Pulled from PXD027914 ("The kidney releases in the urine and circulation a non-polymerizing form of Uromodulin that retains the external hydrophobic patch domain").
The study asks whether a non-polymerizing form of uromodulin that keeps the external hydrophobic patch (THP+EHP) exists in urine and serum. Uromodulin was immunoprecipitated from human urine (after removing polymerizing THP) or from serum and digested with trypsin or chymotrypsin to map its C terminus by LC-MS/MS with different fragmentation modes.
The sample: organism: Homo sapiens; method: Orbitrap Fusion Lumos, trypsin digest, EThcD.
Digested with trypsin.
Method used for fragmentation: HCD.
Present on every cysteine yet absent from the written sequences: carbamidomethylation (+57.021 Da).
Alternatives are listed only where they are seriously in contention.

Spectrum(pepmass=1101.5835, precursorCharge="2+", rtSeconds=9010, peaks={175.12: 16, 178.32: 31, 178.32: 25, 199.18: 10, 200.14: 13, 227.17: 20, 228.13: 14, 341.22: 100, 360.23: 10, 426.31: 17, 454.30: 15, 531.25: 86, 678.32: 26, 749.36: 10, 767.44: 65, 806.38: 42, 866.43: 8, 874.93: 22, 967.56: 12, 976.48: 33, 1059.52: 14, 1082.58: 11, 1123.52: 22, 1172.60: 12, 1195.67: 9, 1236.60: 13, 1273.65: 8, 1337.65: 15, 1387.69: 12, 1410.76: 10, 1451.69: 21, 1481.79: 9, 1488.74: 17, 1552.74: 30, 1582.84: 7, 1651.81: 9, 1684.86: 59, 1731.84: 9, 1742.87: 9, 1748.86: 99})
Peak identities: 175.12 (y1 +R), 531.25 (y5), 678.32 (y6 +F), 749.36 (y7 +A), 806.38 (y8 +G), 976.48 (y10 +GL), 1123.52 (y11 +M(+15.99)), 1236.60 (y12 +L), 1337.65 (y13 +T), 1451.69 (y14 +N), 1552.74 (y15 +T), 1651.81 (y16 +V), 1748.86 (y17 +P), 874.93 (y17++), 227.17 (b2 +LL), 341.22 (b3 +N), 454.30 (b4 +L), 1059.52 (y11-CH4SO), 1172.60 (y12-CH4SO), 1273.65 (y13-CH4SO), 1387.69 (y14-CH4SO), 1488.74 (y15-CH4SO), 1684.86 (y17-CH4SO), 1731.84 (y17-NH3), 866.43 (y17-NH3++), 199.18 (a2), 426.31 (a4), 200.14 (int(LN-CO)), 228.13 (int(LN))
Matches:
1) LLNLPVTNTLM(+15.99)GLGAFPGSDR (very strong)
Mods: oxidation on M11
Molecular formula: C97H160N26O30S
Calculated monoisotopic mass: 2201.1514 Da
Matched intensity: 80%
Cleavages seen: 15 of 20
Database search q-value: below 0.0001